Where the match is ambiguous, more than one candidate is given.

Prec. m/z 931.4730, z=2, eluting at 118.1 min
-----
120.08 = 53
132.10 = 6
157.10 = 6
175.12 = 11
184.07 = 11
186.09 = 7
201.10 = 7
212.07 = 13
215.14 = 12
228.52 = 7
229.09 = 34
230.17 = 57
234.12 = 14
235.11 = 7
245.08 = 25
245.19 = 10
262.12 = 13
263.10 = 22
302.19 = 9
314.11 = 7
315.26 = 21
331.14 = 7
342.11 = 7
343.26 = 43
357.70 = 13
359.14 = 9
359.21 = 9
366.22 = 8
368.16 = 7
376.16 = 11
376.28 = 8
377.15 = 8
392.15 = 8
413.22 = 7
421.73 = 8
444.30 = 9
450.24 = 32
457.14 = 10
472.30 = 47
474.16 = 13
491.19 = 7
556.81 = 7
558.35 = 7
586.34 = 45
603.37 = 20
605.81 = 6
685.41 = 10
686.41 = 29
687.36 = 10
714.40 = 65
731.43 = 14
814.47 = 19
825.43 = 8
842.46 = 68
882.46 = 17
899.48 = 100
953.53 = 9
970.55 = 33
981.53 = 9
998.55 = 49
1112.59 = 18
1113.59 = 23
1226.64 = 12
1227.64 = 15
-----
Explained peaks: 132.10 y(1)+ +L, 245.19 y(2)+ +I, 343.26 b(1)+ +[+229.1629]-I, 472.30 b(2)+ +E, 586.34 b(3)+ +N, 714.40 b(4)+ +Q, 842.46 b(5)+ +Q, 899.48 b(6)+ +G, 998.55 b(7)+ +V, 1112.59 b(8)+ +N, 1226.64 b(9)+ +N, 825.43 b(5)-NH3+, 882.46 b(6)-NH3+, 981.53 b(7)-NH3+, 315.26 a(1)+, 444.30 a(2)+, 558.35 a(3)+, 686.41 a(4)+, 814.47 a(5)+, 970.55 a(7)+, 157.10 internal-GV, 186.09 internal-QG, 201.10 internal-NN-CO, 229.09 internal-NN, 234.12 internal-NF-CO, 235.11 internal-FD-CO, 245.08 internal-DE, 262.12 internal-NF, 263.10 internal-FD, 376.16 internal-NNF, 377.15 internal-NFD, 392.15 internal-FDE, 491.19 internal-NNFD, 120.08 immonium F, 230.17 cleaved tag, 1113.59 b(8)+ iso1, 1227.64 b(9)+ iso1
Suggested sequence: [+229.1629]-IENQQGVNNFDEIL - 99%
Formula: C78[13C]4H129N20[15N]O28
Monoisotopic mass: 1860.9420 Da
Cleavages seen: 11 of 13
From protein: Pyruvate kinase 1 (CDC19, P00549)
Termini: one end was not made by the enzyme

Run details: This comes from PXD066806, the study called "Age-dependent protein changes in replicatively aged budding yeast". Derived from Saccharomyces cerevisiae. Sample details: strain: BY4743 (diploid); material: isolated nuclei. Peptides were generated by digestion with trypsin. The instrument in this experiment was Q Exactive.